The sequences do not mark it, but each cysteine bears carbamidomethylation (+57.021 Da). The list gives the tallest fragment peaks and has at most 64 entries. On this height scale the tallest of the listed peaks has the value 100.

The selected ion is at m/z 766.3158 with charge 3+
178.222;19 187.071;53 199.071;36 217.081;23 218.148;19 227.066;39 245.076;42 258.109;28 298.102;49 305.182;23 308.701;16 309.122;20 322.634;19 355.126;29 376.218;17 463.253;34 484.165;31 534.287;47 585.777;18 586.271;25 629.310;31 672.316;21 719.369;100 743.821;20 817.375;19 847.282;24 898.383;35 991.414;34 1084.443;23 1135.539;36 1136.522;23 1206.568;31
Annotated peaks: y2 = 218.15, y3 = 305.18, y4 = 376.22, y5 = 463.25, y6 = 534.29, y8 = 719.37, y12 = 1135.54, y13 = 1206.57, y14^2 = 672.32, y17^2 = 898.38, y19^2 = 991.41, y21^2 = 1084.44, b2 = 245.08, y15-NH3^2 = 743.82, b2-H2O = 227.07, b3-H2O = 298.10, b4-H2O = 355.13, b5-H2O = 484.17, a2 = 217.08, int DA = 187.07, int AGE = 258.11
Putative IDs:
1. EDAGEYECHASNSQGQASASAK [0.99]
Modified residues: only the fixed ones | Formula: C90H137N29O40S | Monoisotopic mass: 2295.9298 Da | Mass error: -1.9 ppm | Bond coverage: 13 of 21 | Protein's organism: Homo sapiens | Observed mass: 2295.926 Da | Order not fixed by the main ion series: G4-E5, Y6-C8, S11-Q14, G15-Q16, A21-K22

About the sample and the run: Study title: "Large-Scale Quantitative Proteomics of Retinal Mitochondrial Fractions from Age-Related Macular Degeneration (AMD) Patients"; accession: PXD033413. Material from Homo sapiens was analysed. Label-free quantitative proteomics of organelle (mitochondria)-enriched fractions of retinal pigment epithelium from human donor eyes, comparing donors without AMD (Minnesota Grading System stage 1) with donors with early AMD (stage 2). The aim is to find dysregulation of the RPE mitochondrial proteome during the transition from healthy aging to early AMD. Recorded for this sample: material: retinal pigment epithelium, organelle-enriched fraction; clinical group: no AMD (Minnesota Grading System stage 1). Protease for the digest: trypsin. The spectra were recorded on Orbitrap Fusion Lumos.